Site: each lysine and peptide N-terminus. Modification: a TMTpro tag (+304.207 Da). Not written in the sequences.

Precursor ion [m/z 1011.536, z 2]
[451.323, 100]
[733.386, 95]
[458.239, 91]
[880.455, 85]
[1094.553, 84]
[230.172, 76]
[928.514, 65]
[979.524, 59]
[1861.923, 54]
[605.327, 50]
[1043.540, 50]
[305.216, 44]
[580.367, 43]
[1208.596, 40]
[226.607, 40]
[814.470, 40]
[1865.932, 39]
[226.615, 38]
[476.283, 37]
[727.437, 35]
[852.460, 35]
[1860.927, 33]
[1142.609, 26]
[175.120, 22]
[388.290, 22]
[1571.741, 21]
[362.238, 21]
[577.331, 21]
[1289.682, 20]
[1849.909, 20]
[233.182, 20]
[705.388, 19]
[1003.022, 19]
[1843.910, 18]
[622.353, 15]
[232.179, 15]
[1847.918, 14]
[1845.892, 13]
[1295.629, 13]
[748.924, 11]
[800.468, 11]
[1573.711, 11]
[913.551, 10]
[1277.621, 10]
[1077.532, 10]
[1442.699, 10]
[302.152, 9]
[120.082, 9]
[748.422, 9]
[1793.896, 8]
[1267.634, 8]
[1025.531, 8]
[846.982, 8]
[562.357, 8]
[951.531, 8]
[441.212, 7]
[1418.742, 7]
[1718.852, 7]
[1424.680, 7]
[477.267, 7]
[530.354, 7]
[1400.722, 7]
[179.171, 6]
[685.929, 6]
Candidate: GNEQFVDNSFEK
ID confidence: firm
Mods: only the fixed ones
Calculated monoisotopic mass: 2021.0351 Da
Cleavages seen: 11 of 11
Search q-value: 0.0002
From protein: Centriolar coiled-coil protein of 110 kDa (Ccp110, Q7TSH4)
Protein's organism: Mus musculus
Neutral mass: 2021.057 Da
Order taken from the database: none
Labelled peaks:
immonium F 120.082
cleaved tag 305.216
b1 362.238
y1 451.323
b2 476.283
y2-H2O 562.357
a3 577.331
y2 580.367
b3 605.327
a4 705.388
y3 727.437
b4 733.386
y4 814.470
a5 852.460
b5 880.455
y5 928.514
a6 951.531
b6 979.524
precursor-NH3^2 1003.022
y6-H2O 1025.531
y6 1043.540
b7-NH3 1077.532
b7 1094.553
y7 1142.609
b8 1208.596
a9 1267.634
b9-H2O 1277.621
y8 1289.682
b9 1295.629
y9-NH3 1400.722
b10-H2O 1424.680
b10 1442.699
b11 1571.741

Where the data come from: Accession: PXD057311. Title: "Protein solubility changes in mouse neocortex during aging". Derived from Mus musculus. Experimental condition: run type: fraction series; material: neocortex; fraction: basic pH fraction 54. The proteins had been digested by trypsin. Acquired on Orbitrap Exploris 480 with HCD.